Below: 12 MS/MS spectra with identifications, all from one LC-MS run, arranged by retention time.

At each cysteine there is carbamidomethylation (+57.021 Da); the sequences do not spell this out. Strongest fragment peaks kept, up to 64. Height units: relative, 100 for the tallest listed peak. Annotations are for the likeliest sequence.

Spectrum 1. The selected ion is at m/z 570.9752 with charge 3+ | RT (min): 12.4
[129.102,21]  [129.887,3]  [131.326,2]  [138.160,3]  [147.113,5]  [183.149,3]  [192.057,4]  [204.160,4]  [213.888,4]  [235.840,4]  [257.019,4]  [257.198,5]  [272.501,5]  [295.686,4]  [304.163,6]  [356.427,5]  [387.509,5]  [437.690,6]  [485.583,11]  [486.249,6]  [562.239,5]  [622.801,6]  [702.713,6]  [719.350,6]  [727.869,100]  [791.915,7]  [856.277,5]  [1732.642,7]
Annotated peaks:
304.163  y2
622.801  y10^2
727.869  y12^2
485.583  y12^3
791.915  y13^2
257.198  b2
129.102  b2^2
719.350  y12-NH3^2
Call: KKPLGERPKDEEER, highly likely
Mods: none
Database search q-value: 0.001
Protein: La-related protein 7 (Larp7, Q05CL8)
Measured neutral mass: 1709.904 Da

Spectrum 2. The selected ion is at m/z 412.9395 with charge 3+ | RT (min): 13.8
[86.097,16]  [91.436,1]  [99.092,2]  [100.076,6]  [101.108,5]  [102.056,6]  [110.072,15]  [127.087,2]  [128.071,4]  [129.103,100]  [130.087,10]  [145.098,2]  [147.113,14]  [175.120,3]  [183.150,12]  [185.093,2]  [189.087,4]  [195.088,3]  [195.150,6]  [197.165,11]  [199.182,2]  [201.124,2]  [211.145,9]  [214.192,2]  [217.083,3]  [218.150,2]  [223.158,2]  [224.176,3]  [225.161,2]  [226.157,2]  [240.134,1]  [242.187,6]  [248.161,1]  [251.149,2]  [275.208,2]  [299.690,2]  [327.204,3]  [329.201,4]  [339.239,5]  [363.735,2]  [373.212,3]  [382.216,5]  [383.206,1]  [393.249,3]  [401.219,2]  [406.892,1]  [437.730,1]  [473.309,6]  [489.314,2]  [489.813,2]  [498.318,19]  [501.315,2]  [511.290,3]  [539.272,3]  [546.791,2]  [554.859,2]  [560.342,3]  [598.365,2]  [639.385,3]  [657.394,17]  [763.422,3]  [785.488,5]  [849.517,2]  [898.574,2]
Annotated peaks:
147.113  y1
275.208  y2
473.309  y4
560.342  y5
657.394  y6
329.201  y6^2
785.488  y7
393.249  y7^2
898.574  y8
498.318  y9^2
554.859  y10^2
242.187  b2
339.239  b3
129.103  y1-H2O
130.087  y1-NH3
639.385  y6-H2O
489.314  y9-H2O^2
224.176  b2-H2O
225.161  b2-NH3
218.150  b4-NH3^2
101.108  a1
214.192  a2
327.204  internal PTK
511.290  internal PSPTK
86.097  imm(L/I)
489.813  y9-H2O^2 M+1
Call: KIPLKPSPTKK, almost certain
Mods: none
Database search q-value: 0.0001
Protein: Phosphatidylinositol 4-phosphate 5-kinase type-1 alpha (Pip5k1a, P70182)
Measured neutral mass: 1235.797 Da

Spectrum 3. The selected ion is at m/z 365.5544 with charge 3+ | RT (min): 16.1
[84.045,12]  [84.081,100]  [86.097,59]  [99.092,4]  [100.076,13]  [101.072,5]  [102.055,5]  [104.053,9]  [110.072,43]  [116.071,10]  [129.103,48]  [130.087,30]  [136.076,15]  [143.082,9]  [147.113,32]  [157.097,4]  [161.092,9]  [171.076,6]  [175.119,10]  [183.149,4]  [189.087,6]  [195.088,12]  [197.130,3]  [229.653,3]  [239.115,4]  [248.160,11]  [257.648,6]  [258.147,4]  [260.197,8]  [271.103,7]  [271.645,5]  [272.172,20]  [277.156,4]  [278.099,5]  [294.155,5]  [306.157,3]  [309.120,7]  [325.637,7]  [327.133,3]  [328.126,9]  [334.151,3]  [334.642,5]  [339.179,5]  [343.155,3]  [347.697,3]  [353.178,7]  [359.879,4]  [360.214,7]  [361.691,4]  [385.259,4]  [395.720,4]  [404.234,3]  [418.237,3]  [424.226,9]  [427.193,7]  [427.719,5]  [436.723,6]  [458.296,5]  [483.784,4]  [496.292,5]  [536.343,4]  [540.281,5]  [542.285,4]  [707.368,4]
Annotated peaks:
147.113  y1
260.197  y2
536.343  y4
483.784  y8^2
361.691  b6^2
418.237  b7^2
129.103  y1-H2O
130.087  y1-NH3
306.157  b3-NH3
404.234  b4-H2O
542.285  b5-NH3
271.645  b5-NH3^2
353.178  b6-NH3^2
359.879  prec-NH3^3
294.155  internal GHV
84.081  imm(K-NH3)
86.097  imm(L/I)
110.072  imm(H)
136.076  imm(Y)
Call: KGHVHYLIK, almost certain
Mods: none
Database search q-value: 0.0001
Protein: Chromodomain-helicase-DNA-binding protein 4 (Chd4, Q6PDQ2)
Measured neutral mass: 1093.641 Da

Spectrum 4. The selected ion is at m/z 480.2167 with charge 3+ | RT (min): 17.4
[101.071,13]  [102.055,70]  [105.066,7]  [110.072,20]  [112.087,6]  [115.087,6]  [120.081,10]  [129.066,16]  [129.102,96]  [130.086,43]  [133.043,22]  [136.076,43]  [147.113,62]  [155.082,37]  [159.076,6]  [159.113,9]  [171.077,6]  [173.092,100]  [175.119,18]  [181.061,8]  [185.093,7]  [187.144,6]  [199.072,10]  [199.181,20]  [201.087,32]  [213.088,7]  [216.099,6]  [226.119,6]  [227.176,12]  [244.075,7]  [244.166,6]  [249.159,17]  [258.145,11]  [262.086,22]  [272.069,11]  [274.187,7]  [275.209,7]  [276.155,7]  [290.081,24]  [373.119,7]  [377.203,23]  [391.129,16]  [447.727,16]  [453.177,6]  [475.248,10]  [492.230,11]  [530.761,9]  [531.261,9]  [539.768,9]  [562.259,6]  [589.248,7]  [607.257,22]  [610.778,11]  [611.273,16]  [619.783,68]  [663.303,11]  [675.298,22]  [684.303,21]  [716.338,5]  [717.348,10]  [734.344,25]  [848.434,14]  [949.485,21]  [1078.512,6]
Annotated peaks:
147.113  y1
276.155  y2
377.203  y3
492.230  y4
607.257  y5
848.434  y7
949.485  y8
475.248  y8^2
539.768  y9^2
619.783  y10^2
684.303  y11^2
201.087  b2
129.102  y1-H2O
130.086  y1-NH3
258.145  y2-H2O
589.248  y5-H2O
717.348  y6-H2O
530.761  y9-H2O^2
610.778  y10-H2O^2
611.273  y10-NH3^2
675.298  y11-H2O^2
173.092  a2
262.086  internal EC-CO
272.069  internal EC-H2O
290.081  internal EC
373.119  internal CET-H2O
391.129  internal CET
102.055  imm(E)
133.043  imm(C(cam))
531.261  y9-H2O^2 M+1
Call: AECETLKDDTEK, almost certain
Mods: only the fixed ones
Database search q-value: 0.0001
Protein: Band 4.1-like protein 5 (Epb41l5, Q8BGS1)
Measured neutral mass: 1437.628 Da

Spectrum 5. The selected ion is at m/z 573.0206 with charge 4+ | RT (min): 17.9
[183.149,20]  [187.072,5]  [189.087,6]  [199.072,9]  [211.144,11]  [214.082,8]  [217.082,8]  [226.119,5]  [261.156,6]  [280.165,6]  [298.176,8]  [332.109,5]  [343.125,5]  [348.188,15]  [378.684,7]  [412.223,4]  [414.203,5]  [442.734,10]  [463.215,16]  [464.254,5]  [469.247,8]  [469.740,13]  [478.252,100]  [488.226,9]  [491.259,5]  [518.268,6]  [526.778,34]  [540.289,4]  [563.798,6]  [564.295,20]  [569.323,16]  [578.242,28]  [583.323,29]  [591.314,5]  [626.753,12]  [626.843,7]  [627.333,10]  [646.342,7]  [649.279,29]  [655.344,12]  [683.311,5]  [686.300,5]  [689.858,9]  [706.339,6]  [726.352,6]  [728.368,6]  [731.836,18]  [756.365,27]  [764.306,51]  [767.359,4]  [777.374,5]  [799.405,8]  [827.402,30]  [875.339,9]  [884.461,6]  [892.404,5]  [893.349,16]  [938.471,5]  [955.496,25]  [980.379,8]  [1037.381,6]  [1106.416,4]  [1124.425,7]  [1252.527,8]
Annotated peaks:
261.156  y2
348.188  y3
463.215  y4
578.242  y5
649.279  y6
764.306  y7
893.349  y8
980.379  y9
1124.425  y11
884.461  b8
442.734  b8^2
955.496  b9
478.252  b9^2
526.778  b10^2
583.323  b11^2
655.344  b13^2
875.339  y8-H2O
1106.416  y11-H2O
938.471  b9-NH3
469.247  b9-H2O^2
469.740  b9-NH3^2
518.268  b10-NH3^2
646.342  b13-H2O^2
689.858  b14-H2O^2
183.149  internal PL-CO
187.072  internal DA
189.087  internal SE-CO
199.072  internal SE-H2O
211.144  internal PL
217.082  internal SE
280.165  internal PLS-H2O
298.176  internal PLS
332.109  internal SED
Call: KTARPNSEAPLSGSEDADDSNK, almost certain
Mods: none
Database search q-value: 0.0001
Protein: Eukaryotic translation initiation factor 5B (Eif5b, Q05D44)
Measured neutral mass: 2288.053 Da

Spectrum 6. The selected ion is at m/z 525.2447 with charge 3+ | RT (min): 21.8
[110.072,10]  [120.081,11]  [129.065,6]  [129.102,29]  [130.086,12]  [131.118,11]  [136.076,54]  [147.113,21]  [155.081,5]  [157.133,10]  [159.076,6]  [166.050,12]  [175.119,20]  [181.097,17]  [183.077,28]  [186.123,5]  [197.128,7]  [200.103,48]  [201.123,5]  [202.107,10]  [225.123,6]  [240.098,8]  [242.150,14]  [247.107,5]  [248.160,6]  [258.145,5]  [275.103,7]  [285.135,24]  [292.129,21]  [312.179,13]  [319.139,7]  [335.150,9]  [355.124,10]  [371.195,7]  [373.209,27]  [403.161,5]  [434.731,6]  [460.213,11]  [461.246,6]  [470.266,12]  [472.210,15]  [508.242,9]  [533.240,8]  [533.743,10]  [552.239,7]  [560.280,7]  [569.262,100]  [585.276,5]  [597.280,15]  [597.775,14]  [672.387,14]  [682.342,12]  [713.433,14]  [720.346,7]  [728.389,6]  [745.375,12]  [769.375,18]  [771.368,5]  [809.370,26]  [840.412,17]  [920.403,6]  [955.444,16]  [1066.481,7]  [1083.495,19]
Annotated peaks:
175.119  y1
335.150  y2
472.210  y3
569.262  y4
285.135  y4^2
682.342  y5
769.375  y6
840.412  y7
955.444  y8
1083.495  y9
200.103  b2
552.239  y4-NH3
1066.481  y9-NH3
533.240  y9-H2O^2
533.743  y9-NH3^2
597.280  y10-H2O^2
597.775  y10-NH3^2
183.077  b2-NH3
159.076  internal AS
201.123  internal SL
292.129  internal QY
110.072  imm(H)
136.076  imm(Y)
Call: AQYQQDASLPHCR, almost certain
Mods: only the fixed ones
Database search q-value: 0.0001
Protein: General transcription and DNA repair factor IIH helicase subunit XPD (Ercc2, O08811)
Measured neutral mass: 1572.712 Da

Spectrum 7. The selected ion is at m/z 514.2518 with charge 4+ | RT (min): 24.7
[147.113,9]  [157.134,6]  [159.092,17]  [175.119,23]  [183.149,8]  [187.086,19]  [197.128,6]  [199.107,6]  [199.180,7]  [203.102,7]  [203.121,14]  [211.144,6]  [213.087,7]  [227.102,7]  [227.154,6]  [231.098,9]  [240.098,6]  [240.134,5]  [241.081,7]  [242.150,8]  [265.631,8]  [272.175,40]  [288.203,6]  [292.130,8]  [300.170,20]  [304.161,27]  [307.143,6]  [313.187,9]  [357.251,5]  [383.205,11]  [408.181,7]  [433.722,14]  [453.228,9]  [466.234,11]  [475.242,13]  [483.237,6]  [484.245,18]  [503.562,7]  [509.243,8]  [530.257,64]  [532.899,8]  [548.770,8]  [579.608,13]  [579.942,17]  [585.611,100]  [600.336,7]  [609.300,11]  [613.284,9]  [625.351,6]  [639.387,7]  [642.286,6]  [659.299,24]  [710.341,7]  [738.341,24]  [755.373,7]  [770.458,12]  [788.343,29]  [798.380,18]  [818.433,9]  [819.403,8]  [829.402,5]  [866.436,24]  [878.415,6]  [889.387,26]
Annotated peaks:
175.119  y1
304.161  y2
530.257  y4
265.631  y4^2
659.299  y5
788.343  y6
889.387  y7
509.243  y8^2
585.611  y14^3
300.170  b2
272.175  a2
199.107  internal PE-CO
203.102  internal TE-CO
213.087  internal TE-H2O
227.102  internal PE
231.098  internal TE
383.205  internal PER
609.300  internal PERPE
738.341  internal PERPEE
159.092  imm(W)
Call: LWPERPEEKTEEPEER, almost certain
Mods: none
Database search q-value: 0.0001
Protein: Adipocyte enhancer-binding protein 1 (Aebp1, Q640N1)
Measured neutral mass: 2052.978 Da

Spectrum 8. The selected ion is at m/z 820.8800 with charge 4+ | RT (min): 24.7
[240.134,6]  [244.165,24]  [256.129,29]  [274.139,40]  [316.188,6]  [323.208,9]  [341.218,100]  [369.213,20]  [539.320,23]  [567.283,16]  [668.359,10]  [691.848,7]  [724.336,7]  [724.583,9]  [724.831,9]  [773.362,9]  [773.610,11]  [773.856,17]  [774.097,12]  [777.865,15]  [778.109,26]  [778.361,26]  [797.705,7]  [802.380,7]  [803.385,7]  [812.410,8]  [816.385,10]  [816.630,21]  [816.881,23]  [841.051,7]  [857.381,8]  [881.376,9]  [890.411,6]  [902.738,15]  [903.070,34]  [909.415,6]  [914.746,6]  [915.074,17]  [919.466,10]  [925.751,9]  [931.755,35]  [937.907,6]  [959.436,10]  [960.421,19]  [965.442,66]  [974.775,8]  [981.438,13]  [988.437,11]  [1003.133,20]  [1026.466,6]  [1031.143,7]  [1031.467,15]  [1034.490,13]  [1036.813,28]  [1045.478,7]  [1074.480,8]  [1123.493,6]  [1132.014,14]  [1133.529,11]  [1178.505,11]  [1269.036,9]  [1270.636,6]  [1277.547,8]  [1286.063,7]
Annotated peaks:
244.165  y2
341.218  y3
539.320  y5
668.359  y6
919.466  y8
1034.490  y9
567.283  y10^2
1132.014  y20^2
797.705  y21^3
902.738  y24^3
931.755  y25^3
965.442  y26^3
1003.133  y27^3
1036.813  y28^3
777.865  y28^4
274.139  b3
890.411  b9
1074.480  b20^2
914.746  b25^3
1045.478  b29^3
323.208  y3-H2O
1123.493  y20-NH3^2
256.129  b3-H2O
369.213  b4-H2O
816.385  prec-H2O^4
816.630  prec-NH3^4
316.188  internal TLT
778.109  y28^4 M+1
778.361  y28^4 M+2
816.881  prec-NH3^4 M+1
903.070  y24^3 M+1
915.074  b25^3 M+1
Call: TATLTSGEEKPDRDLGNCSDVDNHEPTPPK, almost certain
Mods: only the fixed ones
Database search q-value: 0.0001
Protein: G patch domain-containing protein 4 (Gpatch4, Q3TFK5)
Measured neutral mass: 3279.491 Da

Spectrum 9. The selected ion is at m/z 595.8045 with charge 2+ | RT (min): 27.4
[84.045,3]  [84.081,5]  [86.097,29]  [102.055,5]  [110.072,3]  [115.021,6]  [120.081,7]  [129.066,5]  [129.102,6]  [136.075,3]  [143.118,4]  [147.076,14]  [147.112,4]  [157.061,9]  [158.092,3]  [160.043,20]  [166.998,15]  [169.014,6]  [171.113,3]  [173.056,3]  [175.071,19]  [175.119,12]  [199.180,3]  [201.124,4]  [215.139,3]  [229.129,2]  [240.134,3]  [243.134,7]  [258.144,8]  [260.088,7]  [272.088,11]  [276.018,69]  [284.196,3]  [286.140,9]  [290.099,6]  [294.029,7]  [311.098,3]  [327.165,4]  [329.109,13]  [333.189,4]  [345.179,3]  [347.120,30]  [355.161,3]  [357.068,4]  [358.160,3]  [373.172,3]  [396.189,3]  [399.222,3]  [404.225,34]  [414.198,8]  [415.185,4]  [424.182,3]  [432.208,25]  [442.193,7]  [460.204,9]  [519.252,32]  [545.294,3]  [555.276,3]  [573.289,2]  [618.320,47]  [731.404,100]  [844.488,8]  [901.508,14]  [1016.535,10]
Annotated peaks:
175.119  y1
333.189  y3
404.225  y4
519.252  y5
618.320  y6
731.404  y7
844.488  y8
901.508  y9
1016.535  y10
175.071  b2
290.099  b3
347.120  b4
460.204  b5
573.289  b6
158.092  y1-NH3
229.129  y2-NH3
157.061  b2-H2O
272.088  b3-H2O
329.109  b4-H2O
442.193  b5-H2O
555.276  b6-H2O
147.076  a2
432.208  a5
545.294  a6
143.118  internal GI-CO
171.113  internal GI
173.056  internal DG
260.088  internal SDG
284.196  internal GIL
286.140  internal DGI
373.172  internal SDGI
399.222  internal DGIL
86.097  imm(L/I)
Call: SSDGILVDASAR, almost certain
Mods: none
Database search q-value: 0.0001
Measured neutral mass: 1189.594 Da

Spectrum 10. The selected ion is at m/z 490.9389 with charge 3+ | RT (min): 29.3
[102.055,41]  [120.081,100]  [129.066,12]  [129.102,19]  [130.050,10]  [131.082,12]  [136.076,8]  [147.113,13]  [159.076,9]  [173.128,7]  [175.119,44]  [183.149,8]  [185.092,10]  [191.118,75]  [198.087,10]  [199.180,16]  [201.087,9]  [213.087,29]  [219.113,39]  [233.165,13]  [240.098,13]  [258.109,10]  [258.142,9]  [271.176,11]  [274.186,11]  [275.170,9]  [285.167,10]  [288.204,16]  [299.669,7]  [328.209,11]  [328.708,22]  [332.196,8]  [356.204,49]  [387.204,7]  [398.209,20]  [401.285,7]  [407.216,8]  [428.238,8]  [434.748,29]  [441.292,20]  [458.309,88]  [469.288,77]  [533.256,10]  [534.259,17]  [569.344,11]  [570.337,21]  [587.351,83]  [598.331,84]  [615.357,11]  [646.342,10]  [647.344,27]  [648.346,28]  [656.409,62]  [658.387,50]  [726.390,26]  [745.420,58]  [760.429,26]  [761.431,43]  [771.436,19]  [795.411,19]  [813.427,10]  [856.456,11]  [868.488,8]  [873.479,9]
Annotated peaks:
175.119  y1
288.204  y2
401.285  y3
458.309  y4
587.351  y5
658.387  y6
745.420  y7
873.479  y8
285.167  b2
356.204  b3
469.288  b4
598.331  b5
299.669  b5^2
726.390  b6
813.427  b7
407.216  b7^2
271.176  y2-NH3
569.344  y5-H2O
856.456  y8-NH3
428.238  y8-H2O^2
795.411  b7-H2O
398.209  b7-H2O^2
328.209  a3
441.292  a4
570.337  a5
131.082  internal SA-CO
159.076  internal SA
201.087  internal AE
240.098  internal EQ-H2O
258.109  internal EQ
102.055  imm(E)
Call: RQALEQSAEGLIR, almost certain
Mods: none
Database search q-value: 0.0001
Protein: Lysine-rich nucleolar protein 1 (Knop1, Q9Z2Q2)
Measured neutral mass: 1469.795 Da

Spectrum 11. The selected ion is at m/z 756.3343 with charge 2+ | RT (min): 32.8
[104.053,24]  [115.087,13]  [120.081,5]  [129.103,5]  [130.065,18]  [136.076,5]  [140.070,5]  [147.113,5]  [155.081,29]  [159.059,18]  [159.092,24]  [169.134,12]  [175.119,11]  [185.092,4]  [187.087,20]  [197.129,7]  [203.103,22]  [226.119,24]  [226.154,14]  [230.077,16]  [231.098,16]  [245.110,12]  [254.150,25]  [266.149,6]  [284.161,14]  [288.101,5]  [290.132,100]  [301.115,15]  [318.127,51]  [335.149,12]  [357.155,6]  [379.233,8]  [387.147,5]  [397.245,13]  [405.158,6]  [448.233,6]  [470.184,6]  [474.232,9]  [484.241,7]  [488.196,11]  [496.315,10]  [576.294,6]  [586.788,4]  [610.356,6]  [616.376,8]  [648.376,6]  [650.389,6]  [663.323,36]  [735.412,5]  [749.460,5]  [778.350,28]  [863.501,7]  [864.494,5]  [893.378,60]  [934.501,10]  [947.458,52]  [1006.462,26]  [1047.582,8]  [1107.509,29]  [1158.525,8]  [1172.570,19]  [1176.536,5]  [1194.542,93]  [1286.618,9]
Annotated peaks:
175.119  y1
335.149  y2
448.233  y3
576.294  y4
663.323  y5
778.350  y6
893.378  y7
1006.462  y8
1107.509  y9
1194.542  y10
318.127  b2
405.158  b3
1176.536  y10-H2O
387.147  b3-H2O
488.196  b4-H2O
290.132  a2
104.053  imm(M)
159.092  imm(W)
Call: MWSTIDDSQICR, almost certain
Mods: only the fixed ones
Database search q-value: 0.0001
Protein: General transcription and DNA repair factor IIH helicase/translocase subunit XPB (Ercc3, P49135)
Measured neutral mass: 1510.654 Da
Further peaks fit a co-eluting peptide: TEPGVPVSLVNPQPSSGHFSTK, charge 3, m/z 755.72; its peaks: y1 147.113, b2 231.098, b5 484.241, y9 947.458, y11 1172.570, y12 1286.618

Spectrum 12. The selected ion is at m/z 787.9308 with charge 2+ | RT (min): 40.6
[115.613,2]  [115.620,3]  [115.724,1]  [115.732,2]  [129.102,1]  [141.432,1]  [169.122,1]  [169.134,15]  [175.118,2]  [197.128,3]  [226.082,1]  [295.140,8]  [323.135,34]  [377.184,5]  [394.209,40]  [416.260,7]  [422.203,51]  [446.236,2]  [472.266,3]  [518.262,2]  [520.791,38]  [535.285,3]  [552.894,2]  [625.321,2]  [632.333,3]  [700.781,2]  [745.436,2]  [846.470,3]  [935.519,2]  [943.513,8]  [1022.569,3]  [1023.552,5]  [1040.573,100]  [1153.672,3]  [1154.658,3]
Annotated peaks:
175.118  y1
416.260  y3
846.470  y7
472.266  y8^2
1040.573  y9
520.791  y9^2
1153.672  y10
226.082  b2
323.135  b3
422.203  b4
535.285  b5
632.333  b6
943.513  b9
1022.569  y9-H2O
1023.552  y9-NH3
518.262  b5-NH3
295.140  a3
394.209  a4
169.134  internal PV-CO
197.128  internal PV
625.321  internal PPTITD
Call: [-17.0265]-QNPVLPPTITDQIR, almost certain
Mods: cyclisation to pyroglutamate on the N-terminus
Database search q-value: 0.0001
Protein: General transcription factor IIH subunit 4 (Gtf2h4, O70422)
Measured neutral mass: 1573.847 Da

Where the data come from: The origin of the sample is Mus musculus. Sample details: strain: B16F10; material: cells; genotype: stable expression of TurboID-MFN2; extract: streptavidin pull-down of biotinylated proteins. Cleaved with trypsin. Setup: Q Exactive, HCD.